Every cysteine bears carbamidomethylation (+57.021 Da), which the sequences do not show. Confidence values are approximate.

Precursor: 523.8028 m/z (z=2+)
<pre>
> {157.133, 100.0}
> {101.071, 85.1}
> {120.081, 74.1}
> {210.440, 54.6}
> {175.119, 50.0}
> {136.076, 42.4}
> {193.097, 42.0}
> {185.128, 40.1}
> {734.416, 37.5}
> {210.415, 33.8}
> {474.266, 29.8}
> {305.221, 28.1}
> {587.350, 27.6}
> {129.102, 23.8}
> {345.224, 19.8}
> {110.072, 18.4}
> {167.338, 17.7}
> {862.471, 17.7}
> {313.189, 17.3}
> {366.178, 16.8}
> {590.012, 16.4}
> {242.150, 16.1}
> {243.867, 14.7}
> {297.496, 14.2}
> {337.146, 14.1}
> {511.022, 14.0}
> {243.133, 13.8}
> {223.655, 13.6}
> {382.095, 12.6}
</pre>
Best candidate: ALQFLEVAR
Certainty: 99%
Formula: C48H79N13O13; Calculated mass: 1045.5920 Da; Error: -0.9 ppm; Share of listed intensity explained: 58%; Species: Cupriavidus necator; Precursor neutral mass: 1045.591 Da; Order taken from the database: A1-L2, V7-A8
Fragment assignments: 157.133 a2, 101.071 imm Q, 120.081 imm F, 175.119 y1, 185.128 b2, 734.416 y6, 474.266 y4, 587.350 y5, 345.224 y3, 862.471 y7, 313.189 b3, 242.150 int. LQ, 243.133 int. LE

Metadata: The sample comes from Cupriavidus necator H16. Recorded for this sample: strain: Re2058/pCB113 (derived from H16); material: promoter pull-down eluate from crude protein extract; medium: mineral salts medium with canola oil and urea; treatment: promoter DNA pull-down. Proteins were subjected to digestion with trypsin. The peptides were measured on Q Exactive HF. Peaks come from MaxQuant's processed lists, in which most multiply charged fragments are given as 1+.